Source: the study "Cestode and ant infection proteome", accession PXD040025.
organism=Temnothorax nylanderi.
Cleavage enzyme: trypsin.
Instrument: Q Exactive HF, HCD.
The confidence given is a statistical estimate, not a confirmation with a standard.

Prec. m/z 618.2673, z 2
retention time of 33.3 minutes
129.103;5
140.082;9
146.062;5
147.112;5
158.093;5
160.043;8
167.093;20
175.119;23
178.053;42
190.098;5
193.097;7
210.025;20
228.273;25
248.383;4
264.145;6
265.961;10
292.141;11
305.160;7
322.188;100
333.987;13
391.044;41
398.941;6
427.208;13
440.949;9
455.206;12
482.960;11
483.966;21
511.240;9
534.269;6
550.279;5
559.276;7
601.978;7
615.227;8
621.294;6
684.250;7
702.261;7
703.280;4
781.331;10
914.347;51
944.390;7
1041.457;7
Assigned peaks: y1+ +R (175.119) | y2+ +F (322.188) | y4+ +PD (534.269) | y5+ +S (621.294) | y6+ +C[Carbamidomethyl] (781.331) | y7+ +Y (944.390) | y8+ +P (1041.457) | b2+ +[Carbamidomethyl]-HP (292.141) | b3+ +Y (455.206) | b4+ +C[Carbamidomethyl] (615.227) | b5+ +S (702.261) | b7+ +PD (914.347) | y1-NH3+ (158.093) | y2-NH3+ (305.160) | b5-H2O+ (684.250) | a1+ (167.093) | a2+ (264.145) | a3+ (427.208)
First choice: [Carbamidomethyl]-HPYC[Carbamidomethyl]SPDFR
Probability correct: 45%
Other possibilities: H[Carbamidomethyl]PYC[Carbamidomethyl]SPDFR (45%)
Too few site-determining ions to place the modification firmly.